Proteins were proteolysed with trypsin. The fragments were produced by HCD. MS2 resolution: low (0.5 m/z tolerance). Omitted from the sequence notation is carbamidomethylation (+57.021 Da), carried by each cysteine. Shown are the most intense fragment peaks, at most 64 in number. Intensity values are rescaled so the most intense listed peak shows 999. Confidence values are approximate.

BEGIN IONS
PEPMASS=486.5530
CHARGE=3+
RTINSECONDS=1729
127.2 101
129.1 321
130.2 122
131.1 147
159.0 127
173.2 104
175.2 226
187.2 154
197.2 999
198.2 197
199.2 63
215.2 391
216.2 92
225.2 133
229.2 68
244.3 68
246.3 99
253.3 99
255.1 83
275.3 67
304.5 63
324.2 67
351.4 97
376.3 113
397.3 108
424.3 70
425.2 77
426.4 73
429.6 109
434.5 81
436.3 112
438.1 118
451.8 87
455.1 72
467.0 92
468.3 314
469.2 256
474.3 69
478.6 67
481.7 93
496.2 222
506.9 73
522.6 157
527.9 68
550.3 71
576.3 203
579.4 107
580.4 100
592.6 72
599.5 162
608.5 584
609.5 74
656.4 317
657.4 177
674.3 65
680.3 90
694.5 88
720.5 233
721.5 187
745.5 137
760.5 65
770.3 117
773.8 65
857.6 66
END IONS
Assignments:
  175.2 y1 +R
  436.3 y3 +M[Oxidation]N
  550.3 y4 +N
  720.5 y6 +GL
  857.6 y7 +H
  429.6 y7^2
  522.6 y9^2 +AD
  608.5 y11^2 +GD
  225.2 b2-H2O
  397.3 b4-H2O
  468.3 b5-H2O
  576.3 b11-H2O^2
  215.2 a2
Top candidate: EIGDADHGLNM[Oxidation]NR
P(correct): 99%
Mods: oxidation on M11; Error: +0.5 ppm; Intensity explained: 29%; Measured neutral mass: 1456.637 Da